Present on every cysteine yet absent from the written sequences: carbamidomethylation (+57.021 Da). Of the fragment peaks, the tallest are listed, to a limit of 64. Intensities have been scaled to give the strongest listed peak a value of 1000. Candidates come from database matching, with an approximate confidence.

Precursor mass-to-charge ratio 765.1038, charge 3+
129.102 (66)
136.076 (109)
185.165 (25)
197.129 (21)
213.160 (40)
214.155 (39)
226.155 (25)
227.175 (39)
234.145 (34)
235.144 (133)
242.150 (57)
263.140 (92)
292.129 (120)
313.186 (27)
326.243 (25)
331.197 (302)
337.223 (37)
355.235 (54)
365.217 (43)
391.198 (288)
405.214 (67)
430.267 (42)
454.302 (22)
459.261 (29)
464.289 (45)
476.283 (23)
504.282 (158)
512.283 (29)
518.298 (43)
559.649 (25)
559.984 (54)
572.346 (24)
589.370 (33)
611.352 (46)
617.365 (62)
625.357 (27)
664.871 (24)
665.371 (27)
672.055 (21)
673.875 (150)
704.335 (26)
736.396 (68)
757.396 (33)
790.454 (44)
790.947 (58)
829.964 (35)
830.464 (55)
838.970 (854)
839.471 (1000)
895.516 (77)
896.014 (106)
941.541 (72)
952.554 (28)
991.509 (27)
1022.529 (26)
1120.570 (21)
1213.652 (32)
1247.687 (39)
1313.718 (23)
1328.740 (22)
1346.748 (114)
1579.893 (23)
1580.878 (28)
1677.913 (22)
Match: VYQLLPPGIVSGQPGTQKVPSK
Conf.: 90%
Mods: none; Calculated mass: 2292.2842 Da; Precursor error: +2.4 ppm; Matched intensity: 80%; Bond coverage: 10 of 21; Source protein: Interferon regulatory factor 9 (IRF9, Q00978); Protein positions: 111-132; Observed mass: 2292.290 Da
Fragment matches:
129.10 y1-H2O
136.08 imm. Y
185.17 IV-CO internal
197.13 VP internal
213.16 IV internal
214.16 QL-CO internal
227.18 LL internal
234.15 y2
235.14 a2
242.15 QL internal
263.14 b2
292.13 YQ internal
313.19 y3-H2O
331.20 y3
355.24 QLL internal
365.22 LPPG internal
391.20 b3
405.21 YQL internal
430.27 y4
464.29 PPGIV internal
476.28 a4
504.28 b4
512.28 PGTQK internal
518.30 YQLL internal
589.37 a5
611.35 PGTQKV internal
617.37 b5
829.96 y17-H2O^2+
830.46 y17-NH3^2+
838.97 y17^2+
839.47 y17^2+ iso1
895.52 y18^2+
896.01 y18^2+ iso1
941.54 y9
1213.65 y12
1579.89 y16

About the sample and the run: Species sampled: Homo sapiens. The digesting enzyme was trypsin. Which fragmentation method? HCD.